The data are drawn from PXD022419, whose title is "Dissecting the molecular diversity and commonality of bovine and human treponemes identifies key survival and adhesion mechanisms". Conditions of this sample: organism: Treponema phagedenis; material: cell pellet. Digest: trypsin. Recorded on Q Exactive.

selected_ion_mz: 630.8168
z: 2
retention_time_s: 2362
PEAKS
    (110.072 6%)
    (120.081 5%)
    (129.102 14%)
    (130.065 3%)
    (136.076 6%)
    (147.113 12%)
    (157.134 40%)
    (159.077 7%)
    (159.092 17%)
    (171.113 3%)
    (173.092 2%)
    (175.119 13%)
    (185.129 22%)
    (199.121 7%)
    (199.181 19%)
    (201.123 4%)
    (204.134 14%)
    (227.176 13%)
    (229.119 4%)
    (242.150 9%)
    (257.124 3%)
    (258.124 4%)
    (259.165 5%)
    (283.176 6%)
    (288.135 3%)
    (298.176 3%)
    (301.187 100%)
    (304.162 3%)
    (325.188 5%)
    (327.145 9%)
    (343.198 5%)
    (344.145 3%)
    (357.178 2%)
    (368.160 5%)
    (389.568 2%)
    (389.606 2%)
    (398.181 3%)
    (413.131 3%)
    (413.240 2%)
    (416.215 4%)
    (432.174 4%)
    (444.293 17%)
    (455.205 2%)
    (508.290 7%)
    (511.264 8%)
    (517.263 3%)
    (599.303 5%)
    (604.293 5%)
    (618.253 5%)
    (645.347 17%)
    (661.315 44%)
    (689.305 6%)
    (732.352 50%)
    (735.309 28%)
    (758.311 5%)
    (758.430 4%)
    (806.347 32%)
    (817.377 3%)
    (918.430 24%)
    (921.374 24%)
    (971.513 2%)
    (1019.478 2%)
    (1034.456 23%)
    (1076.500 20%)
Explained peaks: 129.102 -> y1-H2O+, 147.113 -> y1+, 157.134 -> a2+, 159.077 -> int. GT, 159.092 -> imm(W), 171.113 -> int. LG, 185.129 -> b2+, 204.134 -> y2+, 242.150 -> b3+, 258.124 -> int. WA, 283.176 -> y3-H2O+, 288.135 -> int. TW, 301.187 -> y3+, 325.188 -> b4-H2O+, 343.198 -> b4+, 416.215 -> y4+, 511.264 -> b5-H2O+, 517.263 -> y5+, 604.293 -> y6+, 661.315 -> y7+, 732.352 -> y8+, 918.430 -> y9+, 1019.478 -> y10+, 1076.500 -> y11+
Putative peptide: ALGTWAGSTDPGK (confidence 99%)
Mods: none | Chemical formula: C55H85N15O19 | Mass error: +3.5 ppm | Bonds covered: 11 of 12 | Precursor neutral mass: 1259.619 Da